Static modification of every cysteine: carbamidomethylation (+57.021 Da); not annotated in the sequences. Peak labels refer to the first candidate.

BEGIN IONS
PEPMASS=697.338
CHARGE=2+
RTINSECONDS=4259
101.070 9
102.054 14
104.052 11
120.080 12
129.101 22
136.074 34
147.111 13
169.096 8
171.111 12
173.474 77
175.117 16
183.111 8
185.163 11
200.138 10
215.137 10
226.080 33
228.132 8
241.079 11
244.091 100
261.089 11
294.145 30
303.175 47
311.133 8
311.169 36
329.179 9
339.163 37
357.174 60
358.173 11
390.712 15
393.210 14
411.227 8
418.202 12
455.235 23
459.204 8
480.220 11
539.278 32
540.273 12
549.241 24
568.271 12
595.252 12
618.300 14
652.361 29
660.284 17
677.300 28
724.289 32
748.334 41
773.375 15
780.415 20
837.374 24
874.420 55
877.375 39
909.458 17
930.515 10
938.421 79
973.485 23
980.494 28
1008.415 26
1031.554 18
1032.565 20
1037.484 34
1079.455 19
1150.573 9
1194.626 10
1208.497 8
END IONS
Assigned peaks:
147.111 → y1
294.145 → y2
480.220 → y3
595.252 → y4
724.289 → y5
837.374 → y6
938.421 → y7
1037.484 → y8
1150.573 → y9
244.091 → b2
357.174 → b3
129.101 → y1-H2O
773.375 → y6-CH4SO
874.420 → y7-CH4SO
973.485 → y8-CH4SO
226.080 → b2-H2O
339.163 → b3-H2O
539.278 → b5-H2O
652.361 → b6-H2O
102.054 → a1
329.179 → a3
459.204 → TIED internal
104.052 → immonium M
Top hit: ENLVTIEDWM[Oxidation]K
Estimated probability: 99%
Other candidates: none
Modifications: oxidation on M10
Molecular formula: C61H96N14O21S
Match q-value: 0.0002
Measured neutral mass: 1392.661 Da

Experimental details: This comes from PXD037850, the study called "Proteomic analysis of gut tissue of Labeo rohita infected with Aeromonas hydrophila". The sample originates from Labeo rohita. Proteomic comparison of intestine tissue of Labeo rohita (rohu) infected with Aeromonas hydrophila versus PBS-injected controls, sampled 48 hours after challenge. Label-free discovery proteomics on four pooled samples per group, with targeted SRM validation. Recorded for this sample: material: intestine tissue; treatment: vehicle (PBS injection); time: 48 hours post infection. Proteins were subjected to digestion with trypsin. MS instrument: Orbitrap Fusion | fragmentation: HCD.